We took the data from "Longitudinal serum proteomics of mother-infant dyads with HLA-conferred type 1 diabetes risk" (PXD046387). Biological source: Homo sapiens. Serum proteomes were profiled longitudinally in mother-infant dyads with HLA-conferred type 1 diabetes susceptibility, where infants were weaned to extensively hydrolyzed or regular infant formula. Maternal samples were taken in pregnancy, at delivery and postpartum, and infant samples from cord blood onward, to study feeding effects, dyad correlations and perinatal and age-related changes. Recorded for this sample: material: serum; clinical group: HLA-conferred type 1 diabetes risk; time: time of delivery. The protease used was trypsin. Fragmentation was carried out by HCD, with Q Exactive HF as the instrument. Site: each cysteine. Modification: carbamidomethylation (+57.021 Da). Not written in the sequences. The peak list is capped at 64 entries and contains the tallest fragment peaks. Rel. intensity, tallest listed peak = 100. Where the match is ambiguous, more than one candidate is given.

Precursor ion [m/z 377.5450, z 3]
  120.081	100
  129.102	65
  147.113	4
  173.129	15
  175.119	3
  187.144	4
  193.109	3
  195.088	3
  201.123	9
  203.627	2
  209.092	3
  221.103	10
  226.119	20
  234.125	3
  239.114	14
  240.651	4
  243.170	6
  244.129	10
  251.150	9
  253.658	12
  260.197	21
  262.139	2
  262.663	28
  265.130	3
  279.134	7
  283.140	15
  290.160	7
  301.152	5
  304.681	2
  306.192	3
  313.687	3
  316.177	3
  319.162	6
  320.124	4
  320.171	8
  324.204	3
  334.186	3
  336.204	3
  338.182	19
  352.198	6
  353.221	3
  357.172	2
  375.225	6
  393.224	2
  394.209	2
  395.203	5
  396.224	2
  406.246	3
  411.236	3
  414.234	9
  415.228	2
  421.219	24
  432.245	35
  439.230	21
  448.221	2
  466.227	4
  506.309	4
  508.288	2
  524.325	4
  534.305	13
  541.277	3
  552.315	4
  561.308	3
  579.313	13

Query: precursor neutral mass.
Neutral mass = 3 × (m/z − 1.00728) = 1129.613 Da.

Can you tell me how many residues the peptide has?
Length: 10 residues.

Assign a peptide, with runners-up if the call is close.
SLHTLFGDKL
Conf.: confident
Close rivals: none in contention

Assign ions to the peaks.
120.081 Imm-F | 173.129 a2 | 201.123 b2 | 221.103 int. HT-H2O | 239.114 int. HT | 243.170 y2-NH3 | 244.129 int. DK | 251.150 int. LH | 260.197 y2 | 290.160 y5²⁺ | 301.152 int. GDK | 320.124 int. FGD | 320.171 b3-H2O | 334.186 int. LHT-H2O | 338.182 b3 | 352.198 int. LHT | 375.225 y3 | 411.236 a4 | 414.234 y4-H2O | 421.219 b4-H2O | 432.245 y4 | 439.230 b4 | 448.221 int. FGDK | 534.305 b5-H2O | 552.315 b5 | 561.308 y5-H2O | 579.313 y5

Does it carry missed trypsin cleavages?
After K9; 1 in total.

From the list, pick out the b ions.
b2, b3, b4 and b5.